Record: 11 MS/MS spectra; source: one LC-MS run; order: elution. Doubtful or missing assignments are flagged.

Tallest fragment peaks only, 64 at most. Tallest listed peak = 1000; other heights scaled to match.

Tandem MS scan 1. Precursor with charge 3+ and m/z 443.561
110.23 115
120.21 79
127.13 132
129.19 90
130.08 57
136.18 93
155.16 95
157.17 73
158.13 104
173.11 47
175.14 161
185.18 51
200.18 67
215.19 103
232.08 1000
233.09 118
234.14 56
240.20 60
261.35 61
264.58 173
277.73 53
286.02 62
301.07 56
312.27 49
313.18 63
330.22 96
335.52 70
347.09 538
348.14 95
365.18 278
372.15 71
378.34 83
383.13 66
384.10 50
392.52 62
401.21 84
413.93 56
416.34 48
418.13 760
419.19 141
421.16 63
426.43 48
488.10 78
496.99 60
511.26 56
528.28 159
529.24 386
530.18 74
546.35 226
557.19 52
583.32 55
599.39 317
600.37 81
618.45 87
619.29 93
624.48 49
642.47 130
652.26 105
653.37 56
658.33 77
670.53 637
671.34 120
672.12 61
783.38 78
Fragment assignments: 110.23 = immonium H, 136.18 = immonium Y, 157.17 = y1-18, 158.13 = y1-17, 175.14 = y1, 200.18 = a2, 215.19 = y2-17, 232.08 = y2, 264.58 = b4^2, 330.22 = y6^2 or y3-17, 347.09 = y3, 365.18 = b3, 401.21 = y8^2 or y4-17, 418.13 = y4, 419.19 = y4 isotope, 511.26 = b4-17, 528.28 = b4, 529.24 = y5-17, 530.18 = y5-17 isotope, 546.35 = y5, 599.39 = b5, 600.37 = b5 isotope, 652.26 = b6-18, 653.37 = b6-18 isotope, 670.53 = b6, 671.34 = b6 isotope, 783.38 = b7
Rank 1: NLHYAALQAN(deam)GR
Chance of being right: 0.99
Modifications: deamidation on N10 | Calculated monoisotopic mass: 1327.6633 Da | Organism: Methylorubrum extorquens

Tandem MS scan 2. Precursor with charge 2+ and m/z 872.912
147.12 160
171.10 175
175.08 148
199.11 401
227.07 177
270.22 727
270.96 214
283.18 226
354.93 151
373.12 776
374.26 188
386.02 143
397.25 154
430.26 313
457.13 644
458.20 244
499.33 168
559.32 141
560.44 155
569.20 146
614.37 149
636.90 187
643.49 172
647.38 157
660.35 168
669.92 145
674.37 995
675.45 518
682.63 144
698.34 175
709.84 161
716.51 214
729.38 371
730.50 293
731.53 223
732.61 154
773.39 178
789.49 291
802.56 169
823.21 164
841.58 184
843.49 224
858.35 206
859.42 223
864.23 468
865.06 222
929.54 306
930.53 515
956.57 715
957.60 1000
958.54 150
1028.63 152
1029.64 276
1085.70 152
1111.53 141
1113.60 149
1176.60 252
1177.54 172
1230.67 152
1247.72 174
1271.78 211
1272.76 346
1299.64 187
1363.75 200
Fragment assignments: 171.10 = a2, 175.08 = y1, 199.11 = b2, 270.22 = b3, 430.26 = y8^2, 559.32 = y5, 569.20 = b6, 698.34 = b7-18, 716.51 = b7, 859.42 = y8, 864.23 = precursor-18^2, 930.53 = y9, 1029.64 = y10, 1176.60 = y11, 1177.54 = y11 isotope, 1230.67 = y12-17, 1247.72 = y12
Rank 1: TPAIDAM(ox)VAEGNTPAN(deam)R
Chance of being right: 0.75
Close rivals: TPAIDAM(ox)VAEGN(deam)TPANR 0.10; something else 0.15

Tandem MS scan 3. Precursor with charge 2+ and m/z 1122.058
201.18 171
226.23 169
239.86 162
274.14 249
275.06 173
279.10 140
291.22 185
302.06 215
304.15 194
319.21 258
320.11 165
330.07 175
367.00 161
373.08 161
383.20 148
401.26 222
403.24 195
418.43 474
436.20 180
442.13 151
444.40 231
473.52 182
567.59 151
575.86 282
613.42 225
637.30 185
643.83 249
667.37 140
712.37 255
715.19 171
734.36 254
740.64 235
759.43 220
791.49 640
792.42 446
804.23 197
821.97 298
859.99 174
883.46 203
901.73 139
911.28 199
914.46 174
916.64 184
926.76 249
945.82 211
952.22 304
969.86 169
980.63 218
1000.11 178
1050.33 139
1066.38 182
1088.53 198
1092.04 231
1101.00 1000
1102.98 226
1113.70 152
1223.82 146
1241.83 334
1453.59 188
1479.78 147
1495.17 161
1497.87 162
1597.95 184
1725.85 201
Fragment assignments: -
Rank 1: not identified

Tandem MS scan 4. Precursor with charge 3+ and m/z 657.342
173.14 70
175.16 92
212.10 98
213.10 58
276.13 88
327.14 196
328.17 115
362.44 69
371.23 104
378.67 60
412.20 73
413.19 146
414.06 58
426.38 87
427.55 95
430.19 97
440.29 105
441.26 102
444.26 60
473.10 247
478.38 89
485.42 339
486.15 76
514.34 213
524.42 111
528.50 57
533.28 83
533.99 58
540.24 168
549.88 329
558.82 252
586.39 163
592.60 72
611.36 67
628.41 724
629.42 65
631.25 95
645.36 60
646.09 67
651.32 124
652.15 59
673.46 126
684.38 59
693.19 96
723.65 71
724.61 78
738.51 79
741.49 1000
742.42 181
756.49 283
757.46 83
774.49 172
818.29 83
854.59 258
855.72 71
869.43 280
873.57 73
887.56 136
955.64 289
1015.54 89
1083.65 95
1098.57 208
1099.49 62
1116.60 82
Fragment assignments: 173.14 = b1, 175.16 = y1, 276.13 = y2, 413.19 = y3, 444.26 = b7^2, 478.38 = y8^2, 514.34 = y4, 549.88 = b9-18^2, 558.82 = b9^2, 586.39 = b4, 611.36 = y5-17, 628.41 = y5, 629.42 = y5 isotope, 645.36 = a5, 673.46 = b5, 693.19 = y12^2, 741.49 = y6, 742.42 = y6 isotope, 756.49 = b6-18, 757.46 = b6-18 isotope, 774.49 = b6, 818.29 = y14^2, 854.59 = y7, 855.72 = y7 isotope, 869.43 = b7-18, 887.56 = b7, 955.64 = y8, 1015.54 = b8, 1083.65 = y9, 1098.57 = b9-18, 1099.49 = b9-18 isotope, 1116.60 = b9
Rank 1: (carb)-EYHLSTIQTILNTHTR
Chance of being right: 0.85
Close rivals: something else 0.15
Modifications: carbamylation on the N-terminus | Calculated monoisotopic mass: 1969.0017 Da

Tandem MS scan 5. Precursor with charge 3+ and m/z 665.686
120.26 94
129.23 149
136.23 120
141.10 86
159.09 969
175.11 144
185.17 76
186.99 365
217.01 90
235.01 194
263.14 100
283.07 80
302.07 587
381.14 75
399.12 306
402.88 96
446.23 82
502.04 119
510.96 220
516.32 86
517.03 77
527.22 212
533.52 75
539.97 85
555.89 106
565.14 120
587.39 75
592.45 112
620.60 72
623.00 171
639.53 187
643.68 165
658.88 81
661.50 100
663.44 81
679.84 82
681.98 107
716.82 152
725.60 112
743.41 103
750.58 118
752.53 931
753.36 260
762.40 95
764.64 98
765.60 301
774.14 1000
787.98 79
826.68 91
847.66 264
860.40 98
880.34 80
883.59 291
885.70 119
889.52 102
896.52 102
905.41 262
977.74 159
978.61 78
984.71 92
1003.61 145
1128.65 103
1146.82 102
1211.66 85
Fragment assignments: 120.26 = immonium F, 159.09 = a2, 186.99 = b2, 302.07 = b3, 510.96 = y8^2, 516.32 = y4-18 or y13^3, 663.44 = y5, 681.98 = y11^2, 725.60 = y12^2, 774.14 = y13^2, 847.66 = y14^2, 905.41 = y7-18 or y15^2
Rank 1: SVDFPSLTKPLFEDTK(carb)K
Chance of being right: 0.40
Close rivals: SVDFPSLTK(carb)PLFEDTKK 0.30; SVDFPSLTKPLFEDTKK(carb) 0.10; something else 0.20

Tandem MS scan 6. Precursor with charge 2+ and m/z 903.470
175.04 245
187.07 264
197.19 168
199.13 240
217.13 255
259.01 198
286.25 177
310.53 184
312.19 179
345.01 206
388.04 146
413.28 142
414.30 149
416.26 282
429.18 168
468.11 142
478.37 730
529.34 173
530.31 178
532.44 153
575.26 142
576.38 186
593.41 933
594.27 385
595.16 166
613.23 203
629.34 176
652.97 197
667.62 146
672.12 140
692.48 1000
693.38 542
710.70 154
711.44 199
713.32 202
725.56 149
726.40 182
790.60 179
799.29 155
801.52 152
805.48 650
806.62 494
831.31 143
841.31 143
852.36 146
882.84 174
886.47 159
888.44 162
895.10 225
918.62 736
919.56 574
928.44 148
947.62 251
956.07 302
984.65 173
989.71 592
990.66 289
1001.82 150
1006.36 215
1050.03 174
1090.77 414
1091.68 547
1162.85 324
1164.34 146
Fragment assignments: 478.37 = y4, 576.38 = y5-17, 593.41 = y5, 594.27 = y5 isotope, 692.48 = y6, 693.38 = y6 isotope, 710.70 = y13^2, 805.48 = y7, 888.44 = b9, 918.62 = y8, 989.71 = y9, 990.66 = y9 isotope, 1090.77 = y10
Rank 1: GLSEEEATALIVN(deam)GFVR
Chance of being right: 0.99
Modifications: deamidation on N13 | Calculated monoisotopic mass: 1804.9207 Da

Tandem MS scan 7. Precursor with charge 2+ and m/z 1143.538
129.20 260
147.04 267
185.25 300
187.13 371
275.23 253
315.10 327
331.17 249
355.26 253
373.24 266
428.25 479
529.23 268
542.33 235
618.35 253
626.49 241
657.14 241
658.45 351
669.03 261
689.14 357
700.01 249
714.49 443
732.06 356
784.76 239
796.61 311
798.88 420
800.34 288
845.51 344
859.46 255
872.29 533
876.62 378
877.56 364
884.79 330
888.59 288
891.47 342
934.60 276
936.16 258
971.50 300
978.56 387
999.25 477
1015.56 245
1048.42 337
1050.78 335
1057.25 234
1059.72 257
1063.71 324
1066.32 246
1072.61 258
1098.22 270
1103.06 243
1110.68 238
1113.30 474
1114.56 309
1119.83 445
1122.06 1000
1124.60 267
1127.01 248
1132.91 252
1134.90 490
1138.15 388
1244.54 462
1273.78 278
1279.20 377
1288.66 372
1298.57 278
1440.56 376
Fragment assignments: -
Rank 1: unidentified

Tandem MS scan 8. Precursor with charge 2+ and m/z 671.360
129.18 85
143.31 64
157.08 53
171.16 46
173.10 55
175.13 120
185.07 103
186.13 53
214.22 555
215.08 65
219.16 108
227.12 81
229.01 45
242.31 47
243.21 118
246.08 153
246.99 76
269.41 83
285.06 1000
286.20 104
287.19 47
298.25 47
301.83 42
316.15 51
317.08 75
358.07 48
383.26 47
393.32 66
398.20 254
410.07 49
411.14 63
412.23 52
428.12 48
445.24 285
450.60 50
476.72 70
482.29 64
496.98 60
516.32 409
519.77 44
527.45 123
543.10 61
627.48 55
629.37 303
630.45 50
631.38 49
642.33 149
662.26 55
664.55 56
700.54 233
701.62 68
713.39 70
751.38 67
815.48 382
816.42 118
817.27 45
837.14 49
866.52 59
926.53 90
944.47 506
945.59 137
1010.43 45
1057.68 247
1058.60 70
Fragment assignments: 157.08 = y1-18, 175.13 = y1, 214.22 = b2, 246.08 = y2, 285.06 = b3, 317.08 = y3, 398.20 = b4, 445.24 = y4, 516.32 = y5, 527.45 = b5, 629.37 = y6, 630.45 = y6 isotope, 642.33 = b6, 700.54 = y7, 701.62 = y7 isotope, 713.39 = b7, 815.48 = y8, 816.42 = y8 isotope, 926.53 = y9-18, 944.47 = y9, 945.59 = y9 isotope, 1057.68 = y10, 1058.60 = y10 isotope
Rank 1: (carb)-GLALEDALAQAAR
Chance of being right: 0.90
Modifications: carbamylation on the N-terminus | Calculated monoisotopic mass: 1340.7048 Da

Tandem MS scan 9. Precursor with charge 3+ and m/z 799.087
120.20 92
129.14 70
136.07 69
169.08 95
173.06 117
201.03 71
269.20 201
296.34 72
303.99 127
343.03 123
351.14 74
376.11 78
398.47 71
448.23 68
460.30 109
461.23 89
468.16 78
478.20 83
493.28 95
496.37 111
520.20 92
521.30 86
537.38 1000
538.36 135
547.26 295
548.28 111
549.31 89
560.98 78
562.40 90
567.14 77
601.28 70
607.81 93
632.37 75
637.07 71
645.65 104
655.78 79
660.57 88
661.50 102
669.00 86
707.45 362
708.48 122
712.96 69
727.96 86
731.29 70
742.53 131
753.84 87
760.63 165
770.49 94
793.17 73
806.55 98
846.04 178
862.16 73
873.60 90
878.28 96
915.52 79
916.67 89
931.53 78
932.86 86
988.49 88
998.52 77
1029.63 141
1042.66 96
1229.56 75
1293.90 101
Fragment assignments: 120.20 = immonium F, 173.06 = b1, 269.20 = y5^2, 303.99 = b2, 460.30 = y9^2, 537.38 = y5, 538.36 = y5 isotope, 607.81 = b11^2, 632.37 = y6-18, 707.45 = y7, 708.48 = y7 isotope, 793.17 = precursor-18^3, 806.55 = y8, 873.60 = b16^2, 1029.63 = b9
Rank 1: (carb)-EMAADNKLLGQFDLVGIPPAPR
Chance of being right: 0.90
Modifications: carbamylation on the N-terminus | Calculated monoisotopic mass: 2394.2366 Da | Organism: Methylorubrum extorquens

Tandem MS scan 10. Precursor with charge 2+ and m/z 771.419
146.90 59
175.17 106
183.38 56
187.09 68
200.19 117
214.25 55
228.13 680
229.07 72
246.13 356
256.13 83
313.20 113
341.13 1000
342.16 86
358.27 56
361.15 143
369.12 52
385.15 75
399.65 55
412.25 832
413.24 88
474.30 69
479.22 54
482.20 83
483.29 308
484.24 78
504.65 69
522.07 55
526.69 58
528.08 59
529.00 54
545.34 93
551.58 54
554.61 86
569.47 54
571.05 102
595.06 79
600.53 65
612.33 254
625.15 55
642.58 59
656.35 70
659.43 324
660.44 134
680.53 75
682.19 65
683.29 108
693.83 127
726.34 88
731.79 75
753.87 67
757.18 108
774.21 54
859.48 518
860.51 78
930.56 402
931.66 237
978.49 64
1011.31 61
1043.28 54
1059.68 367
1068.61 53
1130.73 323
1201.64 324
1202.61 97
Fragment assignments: 175.17 = y1, 200.19 = a2, 228.13 = b2, 246.13 = y2, 313.20 = a3, 341.13 = b3, 361.15 = y3, 412.25 = b4, 413.24 = b4 isotope, 474.30 = y4, 483.29 = b5, 484.24 = b5 isotope, 545.34 = y5, 612.33 = b6, 659.43 = y6, 660.44 = y6 isotope, 683.29 = b7, 859.48 = y8, 860.51 = y8 isotope, 930.56 = y9, 931.66 = y9 isotope, 1059.68 = y10, 1068.61 = b11, 1130.73 = y11, 1201.64 = y12, 1202.61 = y12 isotope
Rank 1: (carb)-ALIAAEASLNALDAR
Chance of being right: 0.90
Modifications: carbamylation on the N-terminus | Calculated monoisotopic mass: 1540.8209 Da

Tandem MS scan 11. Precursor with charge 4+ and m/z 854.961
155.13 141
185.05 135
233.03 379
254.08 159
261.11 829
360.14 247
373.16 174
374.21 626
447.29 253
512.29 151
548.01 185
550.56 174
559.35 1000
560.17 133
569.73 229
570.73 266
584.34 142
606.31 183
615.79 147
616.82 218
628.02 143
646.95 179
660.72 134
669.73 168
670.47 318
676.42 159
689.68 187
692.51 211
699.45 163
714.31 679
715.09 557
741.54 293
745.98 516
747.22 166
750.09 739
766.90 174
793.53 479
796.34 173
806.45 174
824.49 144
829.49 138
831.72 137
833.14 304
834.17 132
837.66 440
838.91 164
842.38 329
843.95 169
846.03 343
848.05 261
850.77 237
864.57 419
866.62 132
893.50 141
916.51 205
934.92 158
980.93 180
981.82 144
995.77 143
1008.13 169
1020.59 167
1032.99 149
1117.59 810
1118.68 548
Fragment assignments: 233.03 = a2, 261.11 = b2, 360.14 = b3, 447.29 = b4, 559.35 = y11^2, 692.51 = y6, 714.31 = b7, 745.98 = y14^2, 793.53 = y7, 833.14 = b17-18^2, 842.38 = b17^2, 864.57 = y8, 1020.59 = y10, 1117.59 = y11, 1118.68 = y11 isotope
Rank 1: FIVSPGLTAPLTEAALTSGVPYLPGVATSADIMR with an M+1 precursor
Chance of being right: 0.90
Modifications: none | Calculated monoisotopic mass: 3414.8109 Da | Organism: Methylorubrum extorquens

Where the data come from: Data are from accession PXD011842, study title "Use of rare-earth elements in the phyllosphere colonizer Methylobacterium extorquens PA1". Sampled organism(s): Methylorubrum extorquens PA1. Experimental condition: strain: PA1; material: bacterial cells. Digestion protease: trypsin. Instrument: Orbitrap Fusion; fragmentation: HCD. Fragments were measured at unit resolution, so match them within 0.5 m/z.